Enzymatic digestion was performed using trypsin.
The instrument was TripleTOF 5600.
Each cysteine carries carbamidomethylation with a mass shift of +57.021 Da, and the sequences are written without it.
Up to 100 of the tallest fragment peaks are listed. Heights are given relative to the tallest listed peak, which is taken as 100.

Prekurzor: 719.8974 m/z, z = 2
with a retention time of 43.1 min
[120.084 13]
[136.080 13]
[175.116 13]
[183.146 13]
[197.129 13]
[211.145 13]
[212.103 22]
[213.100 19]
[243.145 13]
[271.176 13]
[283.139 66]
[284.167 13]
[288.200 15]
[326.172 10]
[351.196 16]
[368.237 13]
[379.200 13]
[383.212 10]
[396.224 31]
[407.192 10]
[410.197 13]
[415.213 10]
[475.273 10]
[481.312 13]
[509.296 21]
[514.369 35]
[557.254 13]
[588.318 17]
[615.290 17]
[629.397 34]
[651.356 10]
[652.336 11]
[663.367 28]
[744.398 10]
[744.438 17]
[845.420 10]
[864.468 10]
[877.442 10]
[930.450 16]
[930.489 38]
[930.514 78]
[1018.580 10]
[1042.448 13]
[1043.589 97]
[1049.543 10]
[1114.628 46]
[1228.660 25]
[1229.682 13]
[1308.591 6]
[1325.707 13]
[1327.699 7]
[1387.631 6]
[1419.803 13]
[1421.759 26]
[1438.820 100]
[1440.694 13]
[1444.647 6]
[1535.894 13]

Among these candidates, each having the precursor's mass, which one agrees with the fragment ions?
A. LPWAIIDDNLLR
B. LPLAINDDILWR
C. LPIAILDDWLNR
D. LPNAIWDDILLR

LPNAIWDDILLR, candidate D.

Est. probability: 90%
Fragment assignments: 175.116 [y1]; 288.200 [y2]; 514.369 [y4]; 629.397 [y5]; 744.438 [y6]; 930.514 [y7]; 1043.589 [y8]; 1114.628 [y9]; 1228.660 [y10]; 1325.707 [y11]; 663.367 [y11 2+]; 211.145 [b2]; 396.224 [b4]; 271.176 [y2-NH3]; 379.200 [b4-NH3]; 183.146 [a2]; 212.103 [int PN]; 283.139 [int PNA]